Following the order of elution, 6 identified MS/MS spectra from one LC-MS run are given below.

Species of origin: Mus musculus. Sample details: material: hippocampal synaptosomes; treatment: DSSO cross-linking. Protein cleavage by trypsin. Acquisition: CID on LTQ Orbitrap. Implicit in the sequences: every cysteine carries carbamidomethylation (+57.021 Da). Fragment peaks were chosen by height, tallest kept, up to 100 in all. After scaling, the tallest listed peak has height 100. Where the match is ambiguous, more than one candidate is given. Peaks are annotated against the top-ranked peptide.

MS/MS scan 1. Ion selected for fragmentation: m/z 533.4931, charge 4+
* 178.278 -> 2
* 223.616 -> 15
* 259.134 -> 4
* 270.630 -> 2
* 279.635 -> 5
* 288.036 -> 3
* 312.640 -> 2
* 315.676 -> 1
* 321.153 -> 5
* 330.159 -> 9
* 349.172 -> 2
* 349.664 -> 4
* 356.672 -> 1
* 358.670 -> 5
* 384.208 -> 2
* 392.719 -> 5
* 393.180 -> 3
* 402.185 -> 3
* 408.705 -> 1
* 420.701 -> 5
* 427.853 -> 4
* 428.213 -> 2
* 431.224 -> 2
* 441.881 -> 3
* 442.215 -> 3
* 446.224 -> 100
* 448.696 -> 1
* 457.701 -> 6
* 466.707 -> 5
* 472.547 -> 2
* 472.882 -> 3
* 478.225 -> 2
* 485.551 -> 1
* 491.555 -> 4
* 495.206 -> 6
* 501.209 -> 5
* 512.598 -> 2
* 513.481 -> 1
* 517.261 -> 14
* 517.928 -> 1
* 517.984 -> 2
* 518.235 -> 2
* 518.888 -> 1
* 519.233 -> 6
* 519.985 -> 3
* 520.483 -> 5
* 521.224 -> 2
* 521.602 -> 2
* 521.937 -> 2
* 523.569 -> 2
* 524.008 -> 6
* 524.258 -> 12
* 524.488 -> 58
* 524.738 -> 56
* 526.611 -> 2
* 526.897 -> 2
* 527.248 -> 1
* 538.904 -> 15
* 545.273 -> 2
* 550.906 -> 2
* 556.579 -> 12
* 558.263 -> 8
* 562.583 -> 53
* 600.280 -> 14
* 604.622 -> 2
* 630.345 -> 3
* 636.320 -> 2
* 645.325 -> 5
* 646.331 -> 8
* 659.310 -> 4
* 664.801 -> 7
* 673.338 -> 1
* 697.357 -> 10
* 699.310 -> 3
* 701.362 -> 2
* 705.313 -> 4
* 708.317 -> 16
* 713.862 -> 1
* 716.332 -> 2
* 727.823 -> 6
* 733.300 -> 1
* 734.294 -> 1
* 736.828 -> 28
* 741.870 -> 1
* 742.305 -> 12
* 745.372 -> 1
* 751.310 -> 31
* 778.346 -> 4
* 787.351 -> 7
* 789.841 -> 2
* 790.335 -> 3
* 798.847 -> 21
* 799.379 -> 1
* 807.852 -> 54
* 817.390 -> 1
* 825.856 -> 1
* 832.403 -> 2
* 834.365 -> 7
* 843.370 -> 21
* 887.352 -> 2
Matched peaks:
* 349.172 = y3 +SDK
* 446.224 = y4 +P
* 223.616 = y4++
* 517.261 = y5 +A
* 259.134 = y5++
* 630.345 = y6 +L
* 315.676 = y6++
* 745.372 = y7 +D
* 832.403 = y8 +S
* 600.280 = y11++ +THE
* 664.801 = y12++ +E
* 708.317 = y13++ +S
* 472.547 = y13+++
* 736.828 = y14++ +G
* 491.555 = y14+++
* 787.351 = y15++ +T
* 558.263 = b5
* 279.635 = b5++
* 659.310 = b6 +T
* 330.159 = b6++
* 716.332 = b7 +G
* 358.670 = b7++
* 402.185 = b8++ +S
* 466.707 = b9++ +E
* 751.310 = b14++
* 501.209 = b14+++
* 807.852 = b15++ +L
* 538.904 = b15+++
* 843.370 = b16++ +A
* 562.583 = b16+++
* 428.213 = y4-H2O
* 727.823 = y14-H2O++
* 778.346 = y15-H2O++
* 270.630 = b5-H2O++
* 321.153 = b6-H2O++
* 699.310 = b7-NH3
* 349.664 = b7-H2O++
* 393.180 = b8-H2O++
* 457.701 = b9-H2O++
* 742.305 = b14-H2O++
* 798.847 = b15-H2O++
* 834.365 = b16-H2O++
* 472.882 = y13+++ iso1
ID: QRGSETGSETHESDLAPSDK
Posterior probability: 99%

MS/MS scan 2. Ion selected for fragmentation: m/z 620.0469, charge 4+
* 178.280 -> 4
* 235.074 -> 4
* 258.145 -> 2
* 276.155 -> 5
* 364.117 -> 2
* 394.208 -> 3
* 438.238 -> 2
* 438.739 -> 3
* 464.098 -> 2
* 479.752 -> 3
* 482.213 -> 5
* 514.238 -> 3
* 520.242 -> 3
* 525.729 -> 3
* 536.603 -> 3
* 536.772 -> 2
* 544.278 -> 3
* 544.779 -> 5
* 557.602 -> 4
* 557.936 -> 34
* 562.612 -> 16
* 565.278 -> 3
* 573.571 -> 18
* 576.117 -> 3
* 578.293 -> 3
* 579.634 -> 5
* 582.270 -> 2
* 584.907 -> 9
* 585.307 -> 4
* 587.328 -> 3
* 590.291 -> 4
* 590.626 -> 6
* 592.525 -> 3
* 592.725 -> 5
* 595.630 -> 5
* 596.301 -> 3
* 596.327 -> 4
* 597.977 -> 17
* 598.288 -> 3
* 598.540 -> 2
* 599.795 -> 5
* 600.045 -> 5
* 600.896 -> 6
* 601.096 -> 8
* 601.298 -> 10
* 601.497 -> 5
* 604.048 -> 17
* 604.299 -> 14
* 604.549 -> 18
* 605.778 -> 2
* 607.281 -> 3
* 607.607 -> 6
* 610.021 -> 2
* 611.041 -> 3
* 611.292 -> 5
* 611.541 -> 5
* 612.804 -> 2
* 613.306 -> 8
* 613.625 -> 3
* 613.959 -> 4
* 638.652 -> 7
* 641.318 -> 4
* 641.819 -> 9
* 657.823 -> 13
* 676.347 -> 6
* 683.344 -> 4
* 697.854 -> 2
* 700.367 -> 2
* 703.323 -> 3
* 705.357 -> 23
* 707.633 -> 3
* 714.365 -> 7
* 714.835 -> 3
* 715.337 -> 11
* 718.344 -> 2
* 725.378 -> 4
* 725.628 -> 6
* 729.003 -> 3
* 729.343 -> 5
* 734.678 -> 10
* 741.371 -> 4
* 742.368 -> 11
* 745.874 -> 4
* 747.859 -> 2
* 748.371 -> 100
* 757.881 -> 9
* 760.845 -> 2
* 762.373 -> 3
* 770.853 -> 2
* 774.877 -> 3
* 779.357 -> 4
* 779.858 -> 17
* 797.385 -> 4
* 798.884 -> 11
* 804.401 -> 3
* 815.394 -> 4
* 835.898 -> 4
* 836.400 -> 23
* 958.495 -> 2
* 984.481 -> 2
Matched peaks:
* 276.155 = y2 +EK
* 762.373 = y6
* 958.495 = y8 +PV
* 479.752 = y8++
* 536.772 = y9++ +N
* 657.823 = y11++ +NQ
* 714.365 = y12++ +L
* 757.881 = y13++ +S
* 815.394 = y14++ +D
* 638.652 = y16+++ +RQ
* 676.347 = y17+++ +L
* 705.357 = y18+++ +S
* 748.371 = y19+++ +E
* 797.385 = y20+++ +M(ox)
* 598.288 = y20++++
* 235.074 = b2 +SM(ox)
* 364.117 = b3 +E
* 482.213 = b8++
* 525.729 = b9++ +S
* 582.270 = b10++ +L
* 703.323 = b12++ +NQ
* 734.678 = b19+++
* 258.145 = y2-H2O
* 604.048 = p-CH4SO++++
* 683.344 = internal PVSQRD
* 598.540 = y20++++ iso1
* 604.299 = p-CH4SO++++ iso1
* 604.549 = p-CH4SO++++ iso2
ID: SM(ox)ESLRQDSLNQNPVSQRDEK
Posterior probability: 99%

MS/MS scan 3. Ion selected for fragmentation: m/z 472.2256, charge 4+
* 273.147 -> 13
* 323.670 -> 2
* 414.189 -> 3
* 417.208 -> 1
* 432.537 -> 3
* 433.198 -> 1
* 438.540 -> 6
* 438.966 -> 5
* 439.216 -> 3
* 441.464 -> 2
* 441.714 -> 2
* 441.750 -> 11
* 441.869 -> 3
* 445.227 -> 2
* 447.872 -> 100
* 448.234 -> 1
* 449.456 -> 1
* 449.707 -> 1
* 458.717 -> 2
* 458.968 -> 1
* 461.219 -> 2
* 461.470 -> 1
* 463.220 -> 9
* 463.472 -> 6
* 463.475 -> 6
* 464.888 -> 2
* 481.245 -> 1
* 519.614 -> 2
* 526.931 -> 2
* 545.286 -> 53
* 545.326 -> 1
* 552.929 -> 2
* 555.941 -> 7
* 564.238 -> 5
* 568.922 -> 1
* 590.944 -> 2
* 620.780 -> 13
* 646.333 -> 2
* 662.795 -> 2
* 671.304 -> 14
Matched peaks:
* 448.234 = y3 +CIR
* 545.286 = y4 +P
* 273.147 = y4++
* 646.333 = y5 +T
* 323.670 = y5++
* 564.238 = b10++
* 620.780 = b11++ +L
* 414.189 = b11+++
* 671.304 = b12++ +T
* 447.872 = b12+++
* 662.795 = b12-NH3++
ID: DSSHERAESQLTPCIR
Posterior probability: 90%

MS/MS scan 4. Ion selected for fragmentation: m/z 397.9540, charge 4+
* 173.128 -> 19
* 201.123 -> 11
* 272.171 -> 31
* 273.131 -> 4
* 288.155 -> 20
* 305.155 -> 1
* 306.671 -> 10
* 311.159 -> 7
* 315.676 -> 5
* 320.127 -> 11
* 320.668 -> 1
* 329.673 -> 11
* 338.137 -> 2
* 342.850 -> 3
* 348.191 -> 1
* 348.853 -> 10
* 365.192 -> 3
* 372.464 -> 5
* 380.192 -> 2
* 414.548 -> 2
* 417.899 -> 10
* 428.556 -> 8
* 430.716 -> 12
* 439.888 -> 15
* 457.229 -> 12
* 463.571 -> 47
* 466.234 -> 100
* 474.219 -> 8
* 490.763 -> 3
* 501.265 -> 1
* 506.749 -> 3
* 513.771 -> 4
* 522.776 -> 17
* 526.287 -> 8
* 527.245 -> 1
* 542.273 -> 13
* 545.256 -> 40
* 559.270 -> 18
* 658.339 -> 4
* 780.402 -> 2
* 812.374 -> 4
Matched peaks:
* 380.192 = y6++
* 430.716 = y7++ +T
* 466.234 = y8++ +A
* 311.159 = y8+++
* 522.776 = y9++ +I
* 348.853 = y9+++
* 474.219 = b4
* 545.256 = b5 +A
* 273.131 = b5++
* 658.339 = b6 +I
* 329.673 = b6++
* 365.192 = b7++ +A
* 457.229 = y8-H2O++
* 513.771 = y9-H2O++
* 527.245 = b5-H2O
* 320.668 = b6-H2O++
ID: KTEDAIATFNVDHK
Posterior probability: 90%

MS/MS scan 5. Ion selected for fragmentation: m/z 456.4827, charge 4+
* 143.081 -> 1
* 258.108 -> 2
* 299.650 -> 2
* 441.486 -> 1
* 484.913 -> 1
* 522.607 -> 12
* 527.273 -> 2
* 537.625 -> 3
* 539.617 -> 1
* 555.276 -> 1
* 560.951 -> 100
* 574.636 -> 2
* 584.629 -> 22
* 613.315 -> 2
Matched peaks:
* 527.273 = y8++
* 484.913 = y11+++ +RQD
* 522.607 = y12+++ +L
* 560.951 = y13+++ +D
* 584.629 = y14+++ +A
* 143.081 = b2 +AA
* 258.108 = b3 +D
ID: AADLRQDFNLM(ox)EQKK
Posterior probability: 90%

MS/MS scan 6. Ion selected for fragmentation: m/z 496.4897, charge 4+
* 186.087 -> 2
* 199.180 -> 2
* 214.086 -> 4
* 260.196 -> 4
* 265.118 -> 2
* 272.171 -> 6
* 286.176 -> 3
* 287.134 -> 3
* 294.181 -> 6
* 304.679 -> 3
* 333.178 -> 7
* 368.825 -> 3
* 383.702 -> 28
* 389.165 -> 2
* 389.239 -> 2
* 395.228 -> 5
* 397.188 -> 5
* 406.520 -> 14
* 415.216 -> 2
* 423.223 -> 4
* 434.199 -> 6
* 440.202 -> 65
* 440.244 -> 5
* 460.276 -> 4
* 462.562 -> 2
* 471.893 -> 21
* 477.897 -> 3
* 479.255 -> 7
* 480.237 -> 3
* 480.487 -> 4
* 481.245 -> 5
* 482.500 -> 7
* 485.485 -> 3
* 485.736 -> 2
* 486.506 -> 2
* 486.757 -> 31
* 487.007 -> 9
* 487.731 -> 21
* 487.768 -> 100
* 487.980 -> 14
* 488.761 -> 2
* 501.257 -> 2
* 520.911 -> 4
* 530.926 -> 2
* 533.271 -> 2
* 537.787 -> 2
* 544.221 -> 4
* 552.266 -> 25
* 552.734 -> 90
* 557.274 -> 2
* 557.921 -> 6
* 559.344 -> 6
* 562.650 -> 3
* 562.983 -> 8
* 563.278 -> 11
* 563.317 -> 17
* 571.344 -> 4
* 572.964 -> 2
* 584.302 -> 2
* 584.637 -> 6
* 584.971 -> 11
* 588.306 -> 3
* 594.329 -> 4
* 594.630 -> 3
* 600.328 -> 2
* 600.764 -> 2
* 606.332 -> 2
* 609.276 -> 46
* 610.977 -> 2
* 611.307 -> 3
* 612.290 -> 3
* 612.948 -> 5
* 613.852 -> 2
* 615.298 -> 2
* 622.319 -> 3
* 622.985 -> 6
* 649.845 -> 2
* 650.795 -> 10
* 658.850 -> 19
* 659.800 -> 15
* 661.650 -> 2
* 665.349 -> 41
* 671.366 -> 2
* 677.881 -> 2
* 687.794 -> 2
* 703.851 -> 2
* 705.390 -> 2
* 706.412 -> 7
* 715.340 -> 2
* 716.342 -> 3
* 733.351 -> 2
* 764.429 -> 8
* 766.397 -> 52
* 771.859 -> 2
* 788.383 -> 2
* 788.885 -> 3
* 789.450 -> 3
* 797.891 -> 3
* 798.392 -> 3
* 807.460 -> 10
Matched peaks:
* 294.181 = y2 +FK
* 423.223 = y3 +E
* 552.266 = y4 +E
* 665.349 = y5 +L
* 333.178 = y5++
* 766.397 = y6 +T
* 383.702 = y6++
* 440.244 = y7++ +I
* 552.734 = b9++
* 368.825 = b9+++
* 609.276 = b10++ +I
* 406.520 = b10+++
* 659.800 = b11++ +T
* 440.202 = b11+++
* 716.342 = b12++ +L
* 477.897 = b12+++
* 520.911 = b13+++ +E
* 612.948 = b15+++ +EF
* 544.221 = b9-NH3++
* 600.764 = b10-NH3++
* 650.795 = b11-H2O++
* 771.859 = b13-H2O++
* 661.650 = p+++
ID: KMDQDKDDQITLEEFK
Posterior probability: 90%